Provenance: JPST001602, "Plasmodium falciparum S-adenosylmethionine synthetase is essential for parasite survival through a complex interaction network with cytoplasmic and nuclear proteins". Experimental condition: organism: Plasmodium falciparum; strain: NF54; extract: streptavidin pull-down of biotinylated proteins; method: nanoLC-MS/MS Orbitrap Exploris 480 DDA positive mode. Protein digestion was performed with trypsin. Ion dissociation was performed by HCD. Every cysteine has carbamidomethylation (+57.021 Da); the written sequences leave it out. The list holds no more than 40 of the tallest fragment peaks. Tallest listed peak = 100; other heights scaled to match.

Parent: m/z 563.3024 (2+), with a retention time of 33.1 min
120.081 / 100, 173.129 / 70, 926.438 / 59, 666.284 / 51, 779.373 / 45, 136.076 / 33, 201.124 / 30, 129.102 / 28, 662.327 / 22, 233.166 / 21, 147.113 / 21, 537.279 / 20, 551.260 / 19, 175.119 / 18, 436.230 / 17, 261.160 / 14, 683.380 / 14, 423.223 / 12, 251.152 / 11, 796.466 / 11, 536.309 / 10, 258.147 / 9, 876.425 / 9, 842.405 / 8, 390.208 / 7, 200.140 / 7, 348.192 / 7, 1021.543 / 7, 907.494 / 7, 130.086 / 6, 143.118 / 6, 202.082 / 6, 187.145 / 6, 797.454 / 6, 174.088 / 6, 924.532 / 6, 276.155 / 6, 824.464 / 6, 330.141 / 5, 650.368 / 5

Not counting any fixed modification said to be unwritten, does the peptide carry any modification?
No reportable modification.

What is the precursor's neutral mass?
Computed: 1124.590 Da. Method: (m/z − 1.00728) × 2.

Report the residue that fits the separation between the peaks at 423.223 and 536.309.
Delta = 113.086; match: leucine or isoleucine (L/I) (residue mass 113.084).

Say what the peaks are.
* 120.081 = imm(F)
* 129.102 = y(1)-H2O
* 130.086 = y(1)-NH3
* 147.113 = y(1)
* 174.088 = a(2)
* 202.082 = b(2)
* 258.147 = y(2)-H2O
* 276.155 = y(2)
* 330.141 = b(3)
* 423.223 = y(3)
* 536.309 = y(4)
* 683.380 = y(5)
* 796.466 = y(6)
* 907.494 = y(7)-NH3
* 924.532 = y(7)

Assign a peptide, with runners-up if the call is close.
#1 NSQLFLFEK: very strong, 99%
Probable second peptide in the scan: SLFLDDFNR, 2+, precursor 563.78. Ions: y(1) 175.119, b(2) 201.124, b(3) 348.192, y(3) 436.230, y(4) 551.260, y(5) 666.284, y(6) 779.373, y(7) 926.438